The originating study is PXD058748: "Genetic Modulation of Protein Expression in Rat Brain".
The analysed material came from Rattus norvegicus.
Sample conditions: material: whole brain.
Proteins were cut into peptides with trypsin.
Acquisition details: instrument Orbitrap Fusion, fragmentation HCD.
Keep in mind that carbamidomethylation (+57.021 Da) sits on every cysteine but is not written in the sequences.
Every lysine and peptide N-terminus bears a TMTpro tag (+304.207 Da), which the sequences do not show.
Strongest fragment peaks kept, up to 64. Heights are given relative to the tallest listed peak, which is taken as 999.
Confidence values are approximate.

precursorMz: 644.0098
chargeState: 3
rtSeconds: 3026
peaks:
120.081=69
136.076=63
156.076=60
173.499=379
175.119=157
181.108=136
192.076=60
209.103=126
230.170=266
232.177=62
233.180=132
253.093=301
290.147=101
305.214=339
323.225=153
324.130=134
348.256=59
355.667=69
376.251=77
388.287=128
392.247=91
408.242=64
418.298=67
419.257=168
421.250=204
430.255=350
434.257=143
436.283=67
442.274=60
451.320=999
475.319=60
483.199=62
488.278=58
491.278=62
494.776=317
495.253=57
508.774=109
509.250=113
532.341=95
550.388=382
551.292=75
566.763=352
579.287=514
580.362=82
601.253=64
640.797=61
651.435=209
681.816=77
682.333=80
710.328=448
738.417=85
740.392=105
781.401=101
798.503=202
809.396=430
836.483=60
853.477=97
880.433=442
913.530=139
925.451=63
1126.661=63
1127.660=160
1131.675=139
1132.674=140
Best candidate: NCMVAHDFTVK
Probability correct: 0.99
Mods: only the fixed ones; Calculated monoisotopic mass: 1929.0098 Da; Backbone bonds with an ion: 10 of 10; Measured neutral mass: 1929.008 Da; Order not fixed by the main ion series: none
Annotated peaks: 120.081 Imm-F, 181.108 internal-AH-CO, 209.103 internal-AH, 253.093 internal-HD, 305.214 cleaved tag, 324.130 internal-AHD, 419.257 b1, 451.320 y1, 509.250 b6++, 550.388 y2, 551.292 a2, 566.763 b7++, 579.287 b2, 651.435 y3, 681.816 b9-H2O++, 682.333 a3, 710.328 b3, 781.401 a4, 798.503 y4, 809.396 b4, 880.433 b5, 913.530 y5